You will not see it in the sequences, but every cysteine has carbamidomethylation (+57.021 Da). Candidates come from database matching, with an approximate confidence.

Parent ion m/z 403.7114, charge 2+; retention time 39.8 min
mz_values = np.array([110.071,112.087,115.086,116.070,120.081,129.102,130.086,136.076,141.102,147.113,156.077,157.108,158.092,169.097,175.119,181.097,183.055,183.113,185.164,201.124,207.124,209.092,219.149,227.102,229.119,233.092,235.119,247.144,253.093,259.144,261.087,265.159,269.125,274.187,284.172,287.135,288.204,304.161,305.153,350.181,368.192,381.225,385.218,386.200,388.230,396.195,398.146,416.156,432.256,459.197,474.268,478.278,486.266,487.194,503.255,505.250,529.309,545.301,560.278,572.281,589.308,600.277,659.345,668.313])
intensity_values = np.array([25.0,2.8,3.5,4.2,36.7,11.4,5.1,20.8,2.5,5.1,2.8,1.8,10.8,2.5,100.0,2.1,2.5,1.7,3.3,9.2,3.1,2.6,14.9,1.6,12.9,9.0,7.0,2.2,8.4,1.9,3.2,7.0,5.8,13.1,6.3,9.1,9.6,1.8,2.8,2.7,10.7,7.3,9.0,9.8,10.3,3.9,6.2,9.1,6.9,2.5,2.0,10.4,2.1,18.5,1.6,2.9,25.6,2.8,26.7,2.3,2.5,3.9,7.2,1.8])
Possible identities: {"AGGFVAER": "likely, 65%", "YNPGSLR": "long shot, 5%"}
Neutral mass: 805.408 Da
Fragment ions for the leading candidate: 112.087 (imm R-NH3); 120.081 (imm F); 157.108 (y1-H2O+); 158.092 (a3+); 175.119 (y1+); 287.135 (y2-NH3+); 304.161 (y2+); 368.192 (y7++); 474.268 (y4+); 503.255 (b6+)

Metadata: The digestion used trypsin. The instrument was Orbitrap Exploris 480, and the fragmentation method was HCD.